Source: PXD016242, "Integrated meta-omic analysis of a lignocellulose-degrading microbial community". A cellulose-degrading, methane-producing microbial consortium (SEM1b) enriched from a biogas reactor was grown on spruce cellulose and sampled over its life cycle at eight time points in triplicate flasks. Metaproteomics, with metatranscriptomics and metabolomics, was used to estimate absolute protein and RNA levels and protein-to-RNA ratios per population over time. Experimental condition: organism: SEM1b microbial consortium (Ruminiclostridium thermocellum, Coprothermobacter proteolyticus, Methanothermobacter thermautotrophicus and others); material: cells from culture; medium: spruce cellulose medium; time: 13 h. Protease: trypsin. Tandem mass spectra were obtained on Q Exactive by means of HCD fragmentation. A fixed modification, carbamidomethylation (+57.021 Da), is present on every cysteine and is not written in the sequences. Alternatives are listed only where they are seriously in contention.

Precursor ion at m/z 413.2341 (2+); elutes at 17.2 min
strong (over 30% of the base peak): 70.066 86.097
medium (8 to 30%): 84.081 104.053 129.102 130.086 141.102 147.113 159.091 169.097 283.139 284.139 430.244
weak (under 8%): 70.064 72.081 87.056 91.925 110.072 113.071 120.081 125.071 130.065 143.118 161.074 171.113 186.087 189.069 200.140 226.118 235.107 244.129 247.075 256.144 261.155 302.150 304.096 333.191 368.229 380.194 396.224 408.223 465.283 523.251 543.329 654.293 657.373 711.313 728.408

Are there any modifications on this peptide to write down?
No.

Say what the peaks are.
imm. P (70.066) | imm. K-17 (84.081) | imm. L/I (86.097) | imm. N (87.056) | y1-18 (129.102) | y1-17 (130.086) | a2 (141.102) | y1 (147.113) | imm. W (159.091) | b2 (169.097) | AN internal (186.087) | PW-28 internal (256.144) | b3 (283.139) | PW internal (284.139) | y2 (333.191) | a4 (368.229) | b4 (396.224) | y3 (430.244) | y4 (543.329) | y5 (657.373) | y6 (728.408)

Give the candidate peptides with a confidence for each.
PANIPWK, 0.99